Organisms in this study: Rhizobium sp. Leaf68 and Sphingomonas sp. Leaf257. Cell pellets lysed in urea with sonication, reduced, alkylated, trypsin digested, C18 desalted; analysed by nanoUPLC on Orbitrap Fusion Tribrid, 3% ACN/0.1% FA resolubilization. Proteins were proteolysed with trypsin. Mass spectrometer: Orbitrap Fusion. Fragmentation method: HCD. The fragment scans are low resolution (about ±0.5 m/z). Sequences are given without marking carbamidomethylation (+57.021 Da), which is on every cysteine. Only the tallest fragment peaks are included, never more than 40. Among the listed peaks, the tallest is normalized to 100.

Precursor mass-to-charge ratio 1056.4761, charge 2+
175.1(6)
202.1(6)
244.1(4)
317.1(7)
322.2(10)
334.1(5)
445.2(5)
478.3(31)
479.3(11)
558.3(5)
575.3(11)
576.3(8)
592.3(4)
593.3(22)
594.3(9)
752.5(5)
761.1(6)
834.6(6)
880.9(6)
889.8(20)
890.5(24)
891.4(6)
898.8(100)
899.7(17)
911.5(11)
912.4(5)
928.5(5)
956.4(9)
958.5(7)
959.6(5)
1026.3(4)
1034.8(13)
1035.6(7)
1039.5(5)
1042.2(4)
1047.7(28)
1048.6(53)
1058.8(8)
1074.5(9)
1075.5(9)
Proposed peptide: SNDQFNTTIYGYDDRFR (confidence 99%)
Mods: none | Calculated monoisotopic mass: 2110.9344 Da | Precursor mass error: +1.5 ppm | Backbone bonds with an ion: 9 of 16 | Observed mass: 2110.938 Da | Order not shown by the fragments: S1-N2, N6-Y10, G11-D13
Assigned peaks:
175.1	y1
322.2	y2
478.3	y3
593.3	y4
928.5	y7
761.1	y12²⁺
834.6	y13²⁺
898.8	y14²⁺
956.4	y15²⁺
202.1	b2
317.1	b3
445.2	b4
592.3	b5
911.5	y7-NH3
1074.5	y8-NH3
575.3	b5-NH3 or y4-H2O
1047.7	p-H2O²⁺
479.3	y3 isotope
594.3	y4 isotope
912.4	y7-NH3 isotope